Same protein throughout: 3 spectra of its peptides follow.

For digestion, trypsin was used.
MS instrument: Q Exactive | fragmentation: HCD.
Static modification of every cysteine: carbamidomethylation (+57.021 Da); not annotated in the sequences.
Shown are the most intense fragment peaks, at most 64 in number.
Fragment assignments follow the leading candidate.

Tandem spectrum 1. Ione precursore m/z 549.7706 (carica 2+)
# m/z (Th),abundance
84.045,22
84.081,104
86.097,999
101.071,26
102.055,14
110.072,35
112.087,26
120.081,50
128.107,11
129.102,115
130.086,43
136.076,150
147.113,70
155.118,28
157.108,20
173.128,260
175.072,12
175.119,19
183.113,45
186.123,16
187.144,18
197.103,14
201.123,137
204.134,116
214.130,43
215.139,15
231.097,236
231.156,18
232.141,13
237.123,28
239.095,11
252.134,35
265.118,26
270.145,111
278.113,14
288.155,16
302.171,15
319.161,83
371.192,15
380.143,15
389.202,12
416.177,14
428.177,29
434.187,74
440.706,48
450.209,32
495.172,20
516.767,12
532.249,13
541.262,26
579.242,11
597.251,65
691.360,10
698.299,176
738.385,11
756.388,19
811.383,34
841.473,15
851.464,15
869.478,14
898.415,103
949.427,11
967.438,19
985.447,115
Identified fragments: 84.081 [immonium K-NH3], 86.097 [immonium L/I], 129.102 [y1-H2O], 130.086 [y1-NH3], 136.076 [immonium Y], 147.113 [y1], 173.128 [a2], 175.072 [int. SS], 183.113 [b2-H2O], 186.123 [y2-H2O], 187.144 [int. IT-CO], 201.123 [b2], 204.134 [y2], 215.139 [int. IT], 237.123 [int. TY-CO], 265.118 [int. TY], 270.145 [b3-H2O], 288.155 [b3], 302.171 [int. SIT], 319.161 [y3], 380.143 [int. TYD], 389.202 [int. SSIT], 416.177 [y4-H2O], 434.187 [y4], 440.706 [y8-H2O²⁺], 495.172 [int. TYDD], 579.242 [y5-H2O], 597.251 [y5], 698.299 [y6], 811.383 [y7], 898.415 [y8], 967.438 [y9-H2O], 985.447 [y9]
ID: ISSITYDDGK [0.99]

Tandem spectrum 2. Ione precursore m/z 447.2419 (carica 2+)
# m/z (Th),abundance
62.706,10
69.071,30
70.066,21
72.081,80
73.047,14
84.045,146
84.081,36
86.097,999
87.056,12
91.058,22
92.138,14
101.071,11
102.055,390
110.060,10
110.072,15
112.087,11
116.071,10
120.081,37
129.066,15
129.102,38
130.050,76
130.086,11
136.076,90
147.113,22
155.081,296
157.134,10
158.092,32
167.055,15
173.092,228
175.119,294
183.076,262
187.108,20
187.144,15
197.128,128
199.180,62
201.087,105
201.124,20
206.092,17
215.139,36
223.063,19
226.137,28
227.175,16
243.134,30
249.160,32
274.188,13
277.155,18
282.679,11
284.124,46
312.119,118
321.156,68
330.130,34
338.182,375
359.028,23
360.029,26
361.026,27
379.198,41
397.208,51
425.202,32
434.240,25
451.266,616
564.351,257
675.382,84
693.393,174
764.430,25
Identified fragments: 84.045 [immonium E-H2O], 86.097 [immonium L/I], 102.055 [a1], 112.087 [immonium R-NH3], 136.076 [immonium Y], 158.092 [y1-NH3], 173.092 [a2], 175.119 [y1], 183.076 [b2-H2O], 199.180 [int. IL-CO], 201.087 [b2], 215.139 [int. EI-CO], 227.175 [int. IL], 243.134 [int. EI], 249.160 [int. LY-CO], 277.155 [int. LY], 282.679 [y4²⁺], 312.119 [b3-H2O], 321.156 [y2-NH3], 330.130 [b3], 338.182 [y2], 425.202 [b4-H2O], 434.240 [y3-NH3], 451.266 [y3], 564.351 [y4], 675.382 [y5-H2O], 693.393 [y5], 764.430 [y6]
ID: EAEILYR [0.99]

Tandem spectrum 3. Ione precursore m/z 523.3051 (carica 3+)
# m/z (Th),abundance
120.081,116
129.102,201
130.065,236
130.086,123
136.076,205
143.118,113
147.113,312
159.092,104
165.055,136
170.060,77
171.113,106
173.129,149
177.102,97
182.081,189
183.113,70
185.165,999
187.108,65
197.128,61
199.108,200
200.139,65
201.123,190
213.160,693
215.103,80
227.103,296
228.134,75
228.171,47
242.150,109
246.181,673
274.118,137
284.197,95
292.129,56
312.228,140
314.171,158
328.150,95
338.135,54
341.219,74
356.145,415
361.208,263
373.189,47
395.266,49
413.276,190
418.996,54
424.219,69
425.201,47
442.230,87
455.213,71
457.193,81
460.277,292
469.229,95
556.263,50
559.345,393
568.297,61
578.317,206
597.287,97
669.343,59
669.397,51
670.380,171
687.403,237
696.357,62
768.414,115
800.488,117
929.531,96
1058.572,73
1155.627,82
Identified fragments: 129.102 [y1-H2O], 130.086 [y1-NH3], 147.113 [y1], 171.113 [int. TP-CO], 173.129 [int. VT-CO], 183.113 [int. VT-H2O], 185.165 [a2], 187.108 [int. VD-CO], 199.108 [int. TP], 200.139 [int. QV-CO], 201.123 [int. VT], 213.160 [b2], 215.103 [int. VD], 227.103 [int. PE], 228.134 [int. QV], 228.171 [y2-H2O], 242.150 [int. LQ], 246.181 [y2], 312.228 [b3], 314.171 [int. VVD], 328.150 [int. TPE], 338.135 [int. PEE-H2O], 341.219 [int. LQV], 356.145 [int. PEE], 361.208 [y3], 395.266 [b4-H2O], 413.276 [b4], 442.230 [int. QVVD], 457.193 [int. TPEE], 460.277 [y4], 469.229 [int. PEEL], 559.345 [y5], 578.317 [y10²⁺], 597.287 [int. PEELQ], 669.397 [y6-H2O], 670.380 [y6-NH3], 687.403 [y6], 696.357 [int. PEELQV], 768.414 [b7], 800.488 [y7], 929.531 [y8], 1058.572 [y9], 1155.627 [y10]
ID: VIVTPEELQVVDVK [0.99]

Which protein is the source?
Ig domain protein (Cthe_2348, A3DHX1, Acetivibrio thermocellus).

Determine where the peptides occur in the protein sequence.
EAEILYR (34-40), VIVTPEELQVVDVK (302-315), ISSITYDDGK (864-873).

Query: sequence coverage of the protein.
Of 1036 residues, they cover 31 (3%).